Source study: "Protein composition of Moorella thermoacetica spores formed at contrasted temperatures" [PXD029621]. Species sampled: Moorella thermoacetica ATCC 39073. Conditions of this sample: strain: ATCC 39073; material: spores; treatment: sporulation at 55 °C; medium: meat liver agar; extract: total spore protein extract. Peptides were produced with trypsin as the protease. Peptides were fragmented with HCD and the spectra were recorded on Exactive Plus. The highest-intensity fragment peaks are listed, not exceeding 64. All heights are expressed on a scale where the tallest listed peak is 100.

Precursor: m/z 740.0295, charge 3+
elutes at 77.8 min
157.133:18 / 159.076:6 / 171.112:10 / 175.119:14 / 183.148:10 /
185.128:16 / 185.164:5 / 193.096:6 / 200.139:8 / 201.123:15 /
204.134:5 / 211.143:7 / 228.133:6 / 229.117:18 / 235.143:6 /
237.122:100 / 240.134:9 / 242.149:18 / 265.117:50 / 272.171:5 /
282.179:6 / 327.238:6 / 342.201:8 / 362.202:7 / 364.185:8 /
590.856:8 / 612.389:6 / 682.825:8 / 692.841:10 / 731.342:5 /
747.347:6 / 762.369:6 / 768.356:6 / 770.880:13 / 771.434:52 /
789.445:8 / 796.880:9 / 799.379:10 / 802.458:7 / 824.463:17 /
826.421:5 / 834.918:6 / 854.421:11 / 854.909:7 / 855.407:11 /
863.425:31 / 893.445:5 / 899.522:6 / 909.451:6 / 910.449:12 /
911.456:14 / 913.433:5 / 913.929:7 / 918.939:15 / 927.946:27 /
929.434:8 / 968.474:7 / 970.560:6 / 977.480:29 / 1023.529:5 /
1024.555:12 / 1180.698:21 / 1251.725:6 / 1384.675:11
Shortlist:
- TYVEGQGVPALIAIYQDASGK with a calcium ion in place of two protons (+37.947 Da); the site is not settled (prob. 40%)
- something else (prob. 60%)
Neutral mass: 2217.067 Da
Assigned peaks:
157.133:18 AL-CO internal / 159.076:6 AS internal / 171.112:10 ? / 175.119:14 ? / 183.148:10 ? /
185.128:16 AL internal / 185.164:5 ? / 193.096:6 ? / 200.139:8 ? / 201.123:15 VE-CO internal /
204.134:5 y2 / 211.143:7 ? / 228.133:6 ? / 229.117:18 VE internal / 235.143:6 ? /
237.122:100 a2 / 240.134:9 ? / 242.149:18 ? / 265.117:50 b2 / 272.171:5 ? /
282.179:6 PAL internal / 327.238:6 ? / 342.201:8 ? / 362.202:7 y4 / 364.185:8 b3 /
590.856:8 ? / 612.389:6 ? / 682.825:8 ? / 692.841:10 y13^2 / 731.342:5 ? /
747.347:6 ? / 762.369:6 y15-NH3^2 / 768.356:6 ? / 770.880:13 y15^2 / 771.434:52 ? /
789.445:8 ? / 796.880:9 ? / 799.379:10 ? / 802.458:7 ? / 824.463:17 ? /
826.421:5 ? / 834.918:6 y16^2 / 854.421:11 y17-H2O^2 / 854.909:7 y17-NH3^2 / 855.407:11 y17-NH3^2 13C /
863.425:31 y17^2 / 893.445:5 ? / 899.522:6 ? / 909.451:6 ? / 910.449:12 ? /
911.456:14 ? / 913.433:5 b9-H2O / 913.929:7 ? / 918.939:15 y18-H2O^2 / 927.946:27 y18^2 /
929.434:8 ? / 968.474:7 y19-H2O^2 / 970.560:6 ? / 977.480:29 y19^2 / 1023.529:5 ? /
1024.555:12 ? / 1180.698:21 ? / 1251.725:6 ? / 1384.675:11 y13